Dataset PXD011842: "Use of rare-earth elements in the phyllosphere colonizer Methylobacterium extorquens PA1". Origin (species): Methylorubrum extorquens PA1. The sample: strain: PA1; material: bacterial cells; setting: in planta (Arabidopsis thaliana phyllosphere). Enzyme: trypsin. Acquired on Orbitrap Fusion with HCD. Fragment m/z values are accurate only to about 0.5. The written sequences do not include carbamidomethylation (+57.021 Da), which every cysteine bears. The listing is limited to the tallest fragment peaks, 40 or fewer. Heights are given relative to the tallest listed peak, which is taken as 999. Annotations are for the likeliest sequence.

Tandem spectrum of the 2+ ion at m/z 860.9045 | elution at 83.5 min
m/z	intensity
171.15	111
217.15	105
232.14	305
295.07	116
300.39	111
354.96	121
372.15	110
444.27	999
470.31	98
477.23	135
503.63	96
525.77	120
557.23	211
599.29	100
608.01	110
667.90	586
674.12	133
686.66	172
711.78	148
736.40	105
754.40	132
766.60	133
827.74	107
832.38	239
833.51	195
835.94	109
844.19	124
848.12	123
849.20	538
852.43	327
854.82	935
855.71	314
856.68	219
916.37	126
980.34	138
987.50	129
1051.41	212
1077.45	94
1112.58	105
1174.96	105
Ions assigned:
- y2, 232.14
- y4, 444.27
- y5, 557.23
- y8, 980.34
- y9, 1051.41
- y11^2, 667.90
- y14^2, 832.38
- b2, 171.15
Possible peptides:
  GLESPWAM[Oxidation]EFLPDGR [99%]
Calculated monoisotopic mass: 1719.7927 Da
Precursor error: +1.0 ppm
Share of listed intensity explained: 33%
Cleavages seen: 8 of 14
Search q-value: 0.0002
Measured neutral mass: 1719.794 Da